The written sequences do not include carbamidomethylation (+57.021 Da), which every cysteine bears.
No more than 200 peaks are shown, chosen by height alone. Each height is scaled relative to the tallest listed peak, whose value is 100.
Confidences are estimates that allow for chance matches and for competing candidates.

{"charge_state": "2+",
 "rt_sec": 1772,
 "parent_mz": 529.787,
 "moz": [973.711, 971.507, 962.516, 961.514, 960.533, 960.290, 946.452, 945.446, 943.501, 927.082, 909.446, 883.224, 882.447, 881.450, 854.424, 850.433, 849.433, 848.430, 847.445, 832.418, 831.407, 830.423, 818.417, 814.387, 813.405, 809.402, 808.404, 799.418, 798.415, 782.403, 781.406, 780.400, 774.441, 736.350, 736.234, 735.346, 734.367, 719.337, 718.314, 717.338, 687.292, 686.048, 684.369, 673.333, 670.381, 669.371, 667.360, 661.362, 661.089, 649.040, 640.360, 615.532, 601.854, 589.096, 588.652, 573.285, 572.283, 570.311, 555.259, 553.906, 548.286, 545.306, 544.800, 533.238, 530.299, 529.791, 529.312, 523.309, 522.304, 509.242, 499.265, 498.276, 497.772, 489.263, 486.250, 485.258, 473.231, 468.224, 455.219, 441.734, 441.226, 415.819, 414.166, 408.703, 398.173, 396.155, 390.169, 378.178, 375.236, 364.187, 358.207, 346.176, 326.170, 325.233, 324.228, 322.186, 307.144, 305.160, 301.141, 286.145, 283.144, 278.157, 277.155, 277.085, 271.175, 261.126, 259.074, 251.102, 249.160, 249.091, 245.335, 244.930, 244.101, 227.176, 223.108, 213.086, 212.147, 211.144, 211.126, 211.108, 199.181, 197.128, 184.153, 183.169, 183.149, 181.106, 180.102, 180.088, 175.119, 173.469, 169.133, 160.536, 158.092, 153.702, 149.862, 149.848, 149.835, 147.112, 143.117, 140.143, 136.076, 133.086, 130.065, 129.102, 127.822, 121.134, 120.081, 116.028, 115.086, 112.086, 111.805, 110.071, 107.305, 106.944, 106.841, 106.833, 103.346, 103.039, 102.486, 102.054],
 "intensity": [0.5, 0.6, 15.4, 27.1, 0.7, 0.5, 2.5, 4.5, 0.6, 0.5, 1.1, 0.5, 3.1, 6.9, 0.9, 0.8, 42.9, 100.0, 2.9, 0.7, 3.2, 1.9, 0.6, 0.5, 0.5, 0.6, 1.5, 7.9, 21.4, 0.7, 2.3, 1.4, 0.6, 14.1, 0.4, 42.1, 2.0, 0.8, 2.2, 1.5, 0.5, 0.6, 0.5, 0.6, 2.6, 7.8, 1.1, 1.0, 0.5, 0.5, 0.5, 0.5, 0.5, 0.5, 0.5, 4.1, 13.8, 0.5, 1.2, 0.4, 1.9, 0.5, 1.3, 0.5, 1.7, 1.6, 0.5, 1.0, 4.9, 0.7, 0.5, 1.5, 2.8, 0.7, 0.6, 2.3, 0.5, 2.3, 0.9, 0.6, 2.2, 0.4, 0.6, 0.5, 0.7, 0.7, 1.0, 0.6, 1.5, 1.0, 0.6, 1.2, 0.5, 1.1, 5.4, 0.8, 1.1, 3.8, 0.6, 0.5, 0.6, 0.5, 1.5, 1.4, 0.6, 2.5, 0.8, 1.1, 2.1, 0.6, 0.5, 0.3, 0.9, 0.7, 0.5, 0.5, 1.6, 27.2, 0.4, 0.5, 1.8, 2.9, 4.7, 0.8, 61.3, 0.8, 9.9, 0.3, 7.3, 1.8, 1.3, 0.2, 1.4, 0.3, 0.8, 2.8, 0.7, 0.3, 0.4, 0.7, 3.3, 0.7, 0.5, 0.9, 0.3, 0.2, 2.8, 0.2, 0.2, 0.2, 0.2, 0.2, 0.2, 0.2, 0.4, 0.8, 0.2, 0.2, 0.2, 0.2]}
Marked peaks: Imm-R-NH3 (112.086); Imm-F (120.081); Imm-Y (136.076); y1-NH3 (158.092); y1 (175.119); a2 (183.149); a2 M+1 (184.153); IL-CO internal (199.181); b2 (211.144); b2 M+1 (212.147); YS-CO internal (223.108); IL internal (227.176); LY-CO internal (249.160); YS internal (251.102); LY internal (277.155); LY internal M+1 (278.157); y2-NH3 (305.160); y2 (322.186); b3 (324.228); b3 M+1 (325.233); LYS-H2O internal (346.176); LYS internal (364.187); YSY-H2O internal (396.155); SYF internal (398.173); YSY internal (414.166); y3-NH3 (468.224); y4-NH3 (555.259); y4 (572.283); y4 M+1 (573.285); y5-H2O (717.338); y5-NH3 (718.314); y5 (735.346); y5 M+1 (736.350); y6-H2O (830.423); y6-NH3 (831.407); y6-NH3 M+1 (832.418); y6 (848.430); y6 M+1 (849.433); y6 M+2 (850.433); y7-H2O (943.501); y7 (961.514); y7 M+1 (962.516)
Candidate peptides:
1) PILYSYFR | 99%
Molecular formula: C53H75N11O12
Bonds covered: 6 of 7
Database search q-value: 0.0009
Source protein: Maleylacetoacetate isomerase (Gstz1, Q9WVL0)
Precursor neutral mass: 1057.559 Da

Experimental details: Sample source (organism): Mus musculus. Peptides were generated by digestion with trypsin. These are HCD spectra acquired on Orbitrap Fusion.